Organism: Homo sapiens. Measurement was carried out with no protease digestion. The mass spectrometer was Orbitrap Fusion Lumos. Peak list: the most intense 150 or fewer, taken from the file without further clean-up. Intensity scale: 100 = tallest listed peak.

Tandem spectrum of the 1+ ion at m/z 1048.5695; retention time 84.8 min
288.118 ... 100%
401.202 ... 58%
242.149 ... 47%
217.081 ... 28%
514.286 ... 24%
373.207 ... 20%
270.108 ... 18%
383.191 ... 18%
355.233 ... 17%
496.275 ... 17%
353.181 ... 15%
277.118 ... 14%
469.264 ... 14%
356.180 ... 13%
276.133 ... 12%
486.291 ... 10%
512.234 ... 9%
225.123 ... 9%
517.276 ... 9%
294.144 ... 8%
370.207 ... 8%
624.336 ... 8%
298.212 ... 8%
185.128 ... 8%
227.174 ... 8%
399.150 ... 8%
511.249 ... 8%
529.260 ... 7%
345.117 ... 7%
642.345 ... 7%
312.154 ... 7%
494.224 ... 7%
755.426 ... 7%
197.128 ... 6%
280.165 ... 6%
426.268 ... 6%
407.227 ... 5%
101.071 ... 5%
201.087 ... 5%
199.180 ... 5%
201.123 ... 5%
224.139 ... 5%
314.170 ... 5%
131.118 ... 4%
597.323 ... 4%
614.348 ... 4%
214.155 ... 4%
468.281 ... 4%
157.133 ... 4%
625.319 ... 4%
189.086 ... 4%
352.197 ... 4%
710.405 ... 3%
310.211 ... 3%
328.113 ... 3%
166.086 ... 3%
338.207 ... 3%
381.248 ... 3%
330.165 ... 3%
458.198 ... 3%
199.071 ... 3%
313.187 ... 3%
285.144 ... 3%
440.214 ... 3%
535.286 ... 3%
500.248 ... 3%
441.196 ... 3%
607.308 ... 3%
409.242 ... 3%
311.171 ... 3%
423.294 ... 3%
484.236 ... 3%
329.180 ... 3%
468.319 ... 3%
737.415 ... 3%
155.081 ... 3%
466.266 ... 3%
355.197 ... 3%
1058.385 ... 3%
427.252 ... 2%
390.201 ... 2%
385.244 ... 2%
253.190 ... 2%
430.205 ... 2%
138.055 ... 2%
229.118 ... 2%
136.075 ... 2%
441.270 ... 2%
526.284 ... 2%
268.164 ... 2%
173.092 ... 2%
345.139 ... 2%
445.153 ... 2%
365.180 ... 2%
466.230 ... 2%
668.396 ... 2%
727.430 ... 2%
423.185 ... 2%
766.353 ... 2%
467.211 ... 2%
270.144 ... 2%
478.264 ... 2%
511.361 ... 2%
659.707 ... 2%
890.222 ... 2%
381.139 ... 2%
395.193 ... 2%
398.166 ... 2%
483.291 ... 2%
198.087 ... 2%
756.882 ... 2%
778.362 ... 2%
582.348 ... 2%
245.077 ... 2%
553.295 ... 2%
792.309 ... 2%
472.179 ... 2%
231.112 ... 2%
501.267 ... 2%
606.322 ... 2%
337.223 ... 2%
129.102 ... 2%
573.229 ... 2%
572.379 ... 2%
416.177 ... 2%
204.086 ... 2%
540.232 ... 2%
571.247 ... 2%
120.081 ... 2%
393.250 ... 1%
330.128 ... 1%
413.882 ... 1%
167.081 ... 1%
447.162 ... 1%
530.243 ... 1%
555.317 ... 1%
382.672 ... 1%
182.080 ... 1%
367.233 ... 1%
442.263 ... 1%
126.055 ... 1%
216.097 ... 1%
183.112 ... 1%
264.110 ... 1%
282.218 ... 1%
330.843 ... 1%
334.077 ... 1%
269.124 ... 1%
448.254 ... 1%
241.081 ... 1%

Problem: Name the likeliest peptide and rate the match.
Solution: SEALLQLQF [firm, 99%]

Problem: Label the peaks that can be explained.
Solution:
mz,ion
166.086,y1 +F
294.144,y2 +Q
407.227,y3 +L
535.286,y4 +Q
217.081,b2 +SE
288.118,b3 +A
401.202,b4 +L
514.286,b5 +L
642.345,b6 +Q
755.426,b7 +L
276.133,y2-H2O
517.276,y4-H2O
383.191,b4-H2O
496.275,b5-H2O
624.336,b6-H2O
625.319,b6-NH3
737.415,b7-H2O
189.086,a2
373.207,a4
486.291,a5
614.348,a6
727.430,a7
298.212,internal ALL
314.170,internal EAL
355.233,internal LLQ
370.207,internal QLQ
426.268,internal ALLQ
427.252,internal EALL
468.319,internal LLQL
483.291,internal LQLQ
101.071,Q immonium
120.081,F immonium

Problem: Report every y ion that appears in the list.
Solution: y1, y2, y3 and y4.

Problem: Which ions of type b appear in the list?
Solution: b2, b3, b4, b5, b6 and b7.

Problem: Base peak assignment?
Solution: m/z 288.118 is due to b3, that is, the first 3 residues (SEA), charge 1+.